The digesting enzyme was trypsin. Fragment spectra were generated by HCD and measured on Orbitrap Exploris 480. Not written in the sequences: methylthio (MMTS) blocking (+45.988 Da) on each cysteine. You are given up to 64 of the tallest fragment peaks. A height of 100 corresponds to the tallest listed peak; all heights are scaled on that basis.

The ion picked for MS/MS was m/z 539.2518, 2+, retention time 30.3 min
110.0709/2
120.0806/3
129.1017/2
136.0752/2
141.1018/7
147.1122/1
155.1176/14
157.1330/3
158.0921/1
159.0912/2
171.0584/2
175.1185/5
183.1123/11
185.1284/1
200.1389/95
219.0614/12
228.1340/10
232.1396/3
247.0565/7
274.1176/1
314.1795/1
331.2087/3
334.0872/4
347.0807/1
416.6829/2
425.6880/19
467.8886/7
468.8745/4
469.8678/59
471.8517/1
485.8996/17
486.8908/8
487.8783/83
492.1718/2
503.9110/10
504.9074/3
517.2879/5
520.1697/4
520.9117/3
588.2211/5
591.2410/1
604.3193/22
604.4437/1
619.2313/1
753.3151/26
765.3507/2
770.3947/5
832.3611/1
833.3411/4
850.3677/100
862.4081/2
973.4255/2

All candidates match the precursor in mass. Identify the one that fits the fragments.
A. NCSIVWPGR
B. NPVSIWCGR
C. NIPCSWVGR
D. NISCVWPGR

C = NIPCSWVGR. Match counts for b and y ions: 2 for A, 2 for B, 9 for C and 5 for D.

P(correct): 99%
Fragment annotation: y1 +R (175.12) | y2 +G (232.14) | y3 +V (331.21) | y4 +W (517.29) | y5 +S (604.32) | y6 +C (753.32) | y7 +P (850.37) | y7^2 (425.69) | b2 +NI (228.13) | y1-NH3 (158.09) | y3-NH3 (314.18) | y7-H2O (832.36) | y7-NH3 (833.34) | y7-H2O^2 (416.68) | a2 (200.14) | int PC-CO (219.06) | int PC (247.06) | int SW (274.12) | int PCS (334.09) | int PCSW (520.17) | int PCSWV (619.23) | immonium W (159.09)